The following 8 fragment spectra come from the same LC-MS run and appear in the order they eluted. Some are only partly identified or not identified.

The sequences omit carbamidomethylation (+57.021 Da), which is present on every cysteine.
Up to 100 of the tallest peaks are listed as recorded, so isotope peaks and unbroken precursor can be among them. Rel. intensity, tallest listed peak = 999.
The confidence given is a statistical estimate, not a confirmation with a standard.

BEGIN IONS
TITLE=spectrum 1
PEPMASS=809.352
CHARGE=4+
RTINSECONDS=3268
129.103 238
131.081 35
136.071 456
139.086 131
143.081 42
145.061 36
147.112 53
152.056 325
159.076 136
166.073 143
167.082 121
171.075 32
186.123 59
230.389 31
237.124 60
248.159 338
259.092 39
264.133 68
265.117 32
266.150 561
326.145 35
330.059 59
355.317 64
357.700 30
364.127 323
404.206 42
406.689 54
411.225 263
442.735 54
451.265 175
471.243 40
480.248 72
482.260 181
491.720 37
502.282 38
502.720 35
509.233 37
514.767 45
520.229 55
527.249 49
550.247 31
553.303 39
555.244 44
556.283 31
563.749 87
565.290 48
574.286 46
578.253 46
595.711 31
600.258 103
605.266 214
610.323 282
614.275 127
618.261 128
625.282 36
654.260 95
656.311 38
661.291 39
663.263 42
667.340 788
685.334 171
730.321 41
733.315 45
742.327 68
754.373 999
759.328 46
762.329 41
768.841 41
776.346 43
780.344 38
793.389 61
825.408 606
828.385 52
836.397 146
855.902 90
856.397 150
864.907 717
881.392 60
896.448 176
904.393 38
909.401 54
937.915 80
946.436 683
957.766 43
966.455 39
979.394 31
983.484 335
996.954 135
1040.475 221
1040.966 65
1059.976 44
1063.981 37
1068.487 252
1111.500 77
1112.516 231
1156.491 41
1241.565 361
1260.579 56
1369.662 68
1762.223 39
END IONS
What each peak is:
  147.112 y1
  248.159 y2
  411.225 y3
  482.260 y4
  553.303 y5
  610.323 y6
  667.340 y7
  754.373 y8
  825.408 y9
  896.448 y10
  983.484 y11
  1112.516 y12
  1241.565 y13
  1369.662 y14
  685.334 y14++
  836.397 y17++
  864.907 y18++
  946.436 y19++
  996.954 y20++
  1040.475 y21++
  957.766 y29+++
  364.127 b3
  129.103 y1-H2O
  404.206 y9-H2O++
  966.455 y11-NH3
  855.902 y18-H2O++
  856.397 y18-NH3++
  937.915 y19-NH3++
  1059.976 y22-H2O++
  167.082 b2-H3PO4
  266.150 b3-H3PO4
  451.265 b5-H3PO4
  618.261 b6-H3PO4
  406.689 b8-H3PO4++
  663.263 b13-H2O++
  733.315 b15-H3PO4++
  1156.491 b23-H3PO4++
  131.081 internal TG-CO
  143.081 internal AA
  145.061 internal GS
  159.076 internal TG
  186.123 internal GK
  237.124 internal TY-CO
  259.092 internal EE
  265.117 internal TY
  527.249 internal PPSTGS
Leading candidate: S(ph)PVGKS(ph)PPSTGSTYGSSQKEESAASGGAAYTK (confidence 95%)
Formula: C129H206N36O57P2
Matched intensity: 71%
Protein: Thyroid hormone receptor-associated protein 3 (THRAP3, Q9Y2W1)
Observed mass: 3233.379 Da

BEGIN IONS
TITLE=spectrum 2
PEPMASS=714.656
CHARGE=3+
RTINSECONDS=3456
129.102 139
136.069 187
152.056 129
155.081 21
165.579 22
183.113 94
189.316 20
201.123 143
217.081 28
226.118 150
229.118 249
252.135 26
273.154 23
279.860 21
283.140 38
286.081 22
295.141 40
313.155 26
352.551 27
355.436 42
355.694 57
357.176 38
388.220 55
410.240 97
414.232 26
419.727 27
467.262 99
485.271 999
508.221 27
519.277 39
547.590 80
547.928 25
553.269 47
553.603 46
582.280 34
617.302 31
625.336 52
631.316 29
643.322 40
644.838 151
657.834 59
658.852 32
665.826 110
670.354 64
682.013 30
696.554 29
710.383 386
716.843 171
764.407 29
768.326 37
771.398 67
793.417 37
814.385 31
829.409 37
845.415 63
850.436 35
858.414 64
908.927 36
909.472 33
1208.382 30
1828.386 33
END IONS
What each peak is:
  388.220 y4
  485.271 y5
  710.383 y7
  355.694 y7++
  582.280 y11++
  229.118 b2
  129.102 y1-H2O
  273.154 y3-H2O
  467.262 y5-H2O
  793.417 y8-H3PO4
  716.843 y14-H3PO4++
  829.409 y16-H3PO4++
  201.123 a2
  155.081 internal GP
  217.081 internal DT
  226.118 internal PQ
  283.140 internal GPQ
Leading candidate: LDTGPQS(ph)LSGKST(ph)PQPPSGK (confidence 40%); LDTGPQSLS(ph)GKST(ph)PQPPSGK (confidence 20%); LDTGPQS(ph)LSGKS(ph)TPQPPSGK (confidence 15%); LDTGPQSLS(ph)GKS(ph)TPQPPSGK (confidence 5%)
Positional isomers that this scan does not fully resolve.
Protein: General transcription factor IIF subunit 1 (GTF2F1, P35269)
Observed mass: 2140.946 Da

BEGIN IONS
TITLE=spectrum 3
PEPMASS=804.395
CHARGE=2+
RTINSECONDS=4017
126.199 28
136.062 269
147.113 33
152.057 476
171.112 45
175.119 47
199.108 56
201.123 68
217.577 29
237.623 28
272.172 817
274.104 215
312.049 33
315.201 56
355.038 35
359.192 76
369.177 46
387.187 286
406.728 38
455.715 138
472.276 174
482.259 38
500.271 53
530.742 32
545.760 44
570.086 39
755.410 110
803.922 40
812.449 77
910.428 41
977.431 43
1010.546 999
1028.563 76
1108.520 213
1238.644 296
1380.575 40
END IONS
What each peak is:
  175.119 y1
  272.172 y2
  910.428 y7
  455.715 y7++
  1108.520 y9
  201.123 b2
  387.187 b4
  500.271 b5
  812.449 y7-H3PO4
  406.728 y7-H3PO4++
  1010.546 y9-H3PO4
  545.760 y9-H2O++
  369.177 b4-H2O
  482.259 b5-H2O
  1238.644 b12-H3PO4
  359.192 a4
  472.276 a5
  755.410 p-H3PO4++
  171.112 internal GL
  199.108 internal PT
  274.104 internal SEG
Leading candidate: ISEGLPTPTKMT(ph)PR (confidence 80%); ISEGLPTPT(ph)KMTPR (confidence 5%)
Positional isomers that this scan does not fully resolve.
Protein: Retinoblastoma-associated protein (RB1, P06400)
Observed mass: 1606.775 Da

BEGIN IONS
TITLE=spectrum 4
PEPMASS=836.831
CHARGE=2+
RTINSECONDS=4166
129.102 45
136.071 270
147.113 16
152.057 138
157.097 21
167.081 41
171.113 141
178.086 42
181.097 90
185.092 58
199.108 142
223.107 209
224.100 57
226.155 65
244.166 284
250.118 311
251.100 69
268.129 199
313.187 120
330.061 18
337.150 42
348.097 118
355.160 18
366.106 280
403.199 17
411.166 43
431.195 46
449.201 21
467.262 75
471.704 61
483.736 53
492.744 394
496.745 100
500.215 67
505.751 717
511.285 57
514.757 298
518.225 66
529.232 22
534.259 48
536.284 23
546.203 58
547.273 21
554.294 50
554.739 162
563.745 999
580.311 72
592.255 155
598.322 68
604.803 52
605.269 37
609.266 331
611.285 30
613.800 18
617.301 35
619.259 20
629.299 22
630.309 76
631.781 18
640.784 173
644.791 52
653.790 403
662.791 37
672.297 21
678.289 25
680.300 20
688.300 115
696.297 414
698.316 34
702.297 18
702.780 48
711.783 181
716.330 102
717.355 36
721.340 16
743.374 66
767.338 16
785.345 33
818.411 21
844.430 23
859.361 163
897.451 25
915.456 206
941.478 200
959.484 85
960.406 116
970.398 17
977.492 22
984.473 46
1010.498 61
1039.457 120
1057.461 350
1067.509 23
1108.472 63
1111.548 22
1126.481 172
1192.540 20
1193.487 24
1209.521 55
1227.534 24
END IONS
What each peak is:
  147.113 y1
  244.166 y2
  411.166 y3
  609.266 y5
  696.297 y6
  859.361 y7
  960.406 y8
  1057.461 y9
  529.232 y9++
  711.783 y12++
  251.100 b2
  449.201 b4
  129.102 y1-H2O
  226.155 y2-H2O
  313.187 y3-H3PO4
  511.285 y5-H3PO4
  598.322 y6-H3PO4
  678.289 y6-H2O
  471.704 y8-H2O++
  959.484 y9-H3PO4
  1039.457 y9-H2O
  1126.481 y10-H3PO4
  563.745 y10-H3PO4++
  1227.534 y11-H3PO4
  662.791 y12-H3PO4++
  702.780 y12-H2O++
  431.195 b4-H2O
  518.225 b5-H3PO4
  716.330 b7-H3PO4
  223.107 a2
  348.097 internal PTS(ph)-H2O
  366.106 internal PTS(ph)
Leading candidate: YSPTS(ph)PTYSPTS(ph)PK (confidence 99%)
Formula: C68H103N15O30P2
Matched intensity: 44%
Protein: DNA-directed RNA polymerase II subunit RPB1 (POLR2A, P24928)
Observed mass: 1671.647 Da

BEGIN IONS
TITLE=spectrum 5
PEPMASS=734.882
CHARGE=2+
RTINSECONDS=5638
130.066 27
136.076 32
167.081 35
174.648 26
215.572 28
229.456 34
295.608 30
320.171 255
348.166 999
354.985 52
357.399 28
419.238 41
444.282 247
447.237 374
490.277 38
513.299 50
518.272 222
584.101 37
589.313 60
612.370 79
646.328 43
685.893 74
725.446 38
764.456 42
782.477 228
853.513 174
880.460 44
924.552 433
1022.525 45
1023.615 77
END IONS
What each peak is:
  447.237 y4
  880.460 y8
  589.313 b5
  1022.525 b9
Leading candidate: AKM(ox)ELSKAFSGQR (confidence 60%)
Observed mass: 1467.749 Da

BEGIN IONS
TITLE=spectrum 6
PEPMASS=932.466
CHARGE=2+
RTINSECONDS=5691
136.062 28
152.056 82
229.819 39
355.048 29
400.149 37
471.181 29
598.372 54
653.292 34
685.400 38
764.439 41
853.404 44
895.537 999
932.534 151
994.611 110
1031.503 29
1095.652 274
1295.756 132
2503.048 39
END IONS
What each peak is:
  598.372 y5
  685.400 y6
  895.537 y8
  994.611 y9
  1095.652 y10
  1295.756 y12
  400.149 b4-H3PO4
  471.181 b5-H3PO4
Leading candidate: S(ph)DSQASLTVPLSPQVVR (confidence 50%); SDS(ph)QASLTVPLSPQVVR (confidence 35%)
Positional isomers that this scan does not fully resolve.
Protein: Guanine nucleotide exchange protein SMCR8 (SMCR8, Q8TEV9)
Observed mass: 1862.917 Da

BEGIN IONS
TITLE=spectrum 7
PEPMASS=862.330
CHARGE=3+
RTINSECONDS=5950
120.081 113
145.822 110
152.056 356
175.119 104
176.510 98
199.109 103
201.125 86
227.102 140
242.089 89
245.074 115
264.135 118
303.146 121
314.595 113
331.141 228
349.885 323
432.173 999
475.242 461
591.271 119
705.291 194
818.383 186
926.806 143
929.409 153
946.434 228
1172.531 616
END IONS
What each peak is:
  175.119 y1
  475.242 y3
  705.291 y5
  818.383 y6
  946.434 y7
  1172.531 y9
  929.409 y7-NH3
  331.141 b3-H3PO4
  199.109 internal EP-CO
  227.102 internal EP
  120.081 immonium F
Leading candidate: NS(ph)FYMGTCQDEPEQLDDWNR (confidence 45%); NSFY(ph)MGTCQDEPEQLDDWNR (confidence 25%); NSFYMGT(ph)CQDEPEQLDDWNR (confidence 20%)
Positional isomers that this scan does not fully resolve.
Protein: Nuclear mitotic apparatus protein 1 (NUMA1, Q14980)
Observed mass: 2583.968 Da

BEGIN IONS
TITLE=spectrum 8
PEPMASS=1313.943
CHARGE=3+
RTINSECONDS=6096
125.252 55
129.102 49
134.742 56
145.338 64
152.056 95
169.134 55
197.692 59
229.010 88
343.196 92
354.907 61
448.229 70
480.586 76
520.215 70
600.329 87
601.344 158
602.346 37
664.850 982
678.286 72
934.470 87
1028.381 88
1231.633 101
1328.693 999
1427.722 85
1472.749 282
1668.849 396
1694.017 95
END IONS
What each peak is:
  448.229 y3
  934.470 y9
  1231.633 y12
  1328.693 y13
  664.850 y13++
  1472.749 y15
  343.196 b4
  600.329 y5-H2O
Leading candidate: ALASIYS(ph)PDHTNNSFSSNPSTPVGSPPSLSAGTAVWSR (confidence 25%); ALASIYSPDHTNNSFSS(ph)NPSTPVGSPPSLSAGTAVWSR (confidence 5%); ALASIYSPDHTNNS(ph)FSSNPSTPVGSPPSLSAGTAVWSR (confidence 5%); ALASIYSPDHTNNSFS(ph)SNPSTPVGSPPSLSAGTAVWSR (confidence 5%)
Positional isomers that this scan does not fully resolve.
Observed mass: 3938.807 Da

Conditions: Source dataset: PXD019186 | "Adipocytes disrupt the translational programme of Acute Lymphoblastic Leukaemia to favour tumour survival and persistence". The sample originates from Homo sapiens. The sample: strain: Nalm-6; material: leukaemia cells isolated from co-culture; health: acute lymphoblastic leukaemia; medium: RPMI 1640 with 10% FBS; extract: phosphopeptides (TiO2 enrichment). The proteins underwent trypsin digestion. The instrument in this experiment was Q Exactive.